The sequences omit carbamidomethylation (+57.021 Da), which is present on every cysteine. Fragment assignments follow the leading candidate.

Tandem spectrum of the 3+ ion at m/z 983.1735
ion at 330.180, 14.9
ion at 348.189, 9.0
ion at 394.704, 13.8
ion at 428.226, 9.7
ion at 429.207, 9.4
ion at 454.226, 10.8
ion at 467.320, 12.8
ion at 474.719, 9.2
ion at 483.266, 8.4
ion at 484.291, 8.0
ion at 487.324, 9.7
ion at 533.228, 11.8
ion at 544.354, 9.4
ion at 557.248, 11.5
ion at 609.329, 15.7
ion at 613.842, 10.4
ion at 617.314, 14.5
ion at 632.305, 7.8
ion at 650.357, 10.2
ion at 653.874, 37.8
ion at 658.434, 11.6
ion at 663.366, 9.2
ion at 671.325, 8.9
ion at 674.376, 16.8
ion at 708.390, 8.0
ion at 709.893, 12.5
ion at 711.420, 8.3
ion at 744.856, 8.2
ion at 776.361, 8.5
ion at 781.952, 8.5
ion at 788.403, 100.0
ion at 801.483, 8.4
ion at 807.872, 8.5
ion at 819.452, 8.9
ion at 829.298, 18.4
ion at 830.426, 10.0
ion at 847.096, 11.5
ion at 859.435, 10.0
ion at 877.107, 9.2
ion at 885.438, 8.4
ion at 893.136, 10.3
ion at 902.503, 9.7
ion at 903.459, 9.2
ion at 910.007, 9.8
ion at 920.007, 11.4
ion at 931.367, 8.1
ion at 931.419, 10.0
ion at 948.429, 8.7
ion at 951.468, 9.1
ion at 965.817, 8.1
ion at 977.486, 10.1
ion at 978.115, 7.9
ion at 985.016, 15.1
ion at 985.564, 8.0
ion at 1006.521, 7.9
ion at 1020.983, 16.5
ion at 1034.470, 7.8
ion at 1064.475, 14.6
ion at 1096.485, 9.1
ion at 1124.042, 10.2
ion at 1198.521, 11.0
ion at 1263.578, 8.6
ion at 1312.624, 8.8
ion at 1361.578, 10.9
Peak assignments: 788.403: y8; 394.704: y8^2; 948.429: y9 +C; 474.719: y9^2; 1198.521: y11 +SY; 487.324: b4; 977.486: precursor-NH3^3; 330.180: int FLS-H2O; 348.189: int FLS
Proposed sequence: ILIFGLFEETALAAFLSYCPGM[Oxidation]GAALR - 55%

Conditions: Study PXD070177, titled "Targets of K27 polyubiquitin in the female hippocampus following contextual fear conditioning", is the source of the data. The analysed material came from Rattus norvegicus. CA1 homogenized in SDS lysis buffer with NEM; K27 polyubiquitin immunoprecipitation on magnetic streptavidin beads; S-Trap trypsin digestion; LC-ESI-MS/MS on timsTOF Flex, ddaPASEF, duplicate injections. Sample details: strain: Sprague-Dawley; material: dorsal hippocampus CA1; extract: K27 polyubiquitin immunoprecipitation; sex: female. Enzymatic digestion was performed using trypsin. Spectra from Bruker Daltonics timsTOF series.